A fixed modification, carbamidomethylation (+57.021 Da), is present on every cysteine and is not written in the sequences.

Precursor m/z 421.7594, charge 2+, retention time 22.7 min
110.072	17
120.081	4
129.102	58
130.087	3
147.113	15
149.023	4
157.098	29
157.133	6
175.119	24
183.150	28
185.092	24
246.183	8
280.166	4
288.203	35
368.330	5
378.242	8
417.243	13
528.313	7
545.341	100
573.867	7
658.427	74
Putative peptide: SPIKELR, probability 99%
PTMs: none
Molecular formula: C37H67N11O11
Calculated mass: 841.5022 Da
Precursor error: +2.5 ppm
Bond coverage: 6 of 6
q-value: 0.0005
Neutral mass: 841.504 Da
What each peak is: y1 175.119; y2 288.203; y3 417.243; y4 545.341; y5 658.427; y6^2 378.242; b2 185.092; y4-NH3 528.313; b3-H2O 280.166; a2 157.098

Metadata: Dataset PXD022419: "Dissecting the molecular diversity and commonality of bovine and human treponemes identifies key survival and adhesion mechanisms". Recorded for this sample: material: cell pellet. Enzymatic digestion was performed using trypsin. MS/MS acquired on Q Exactive.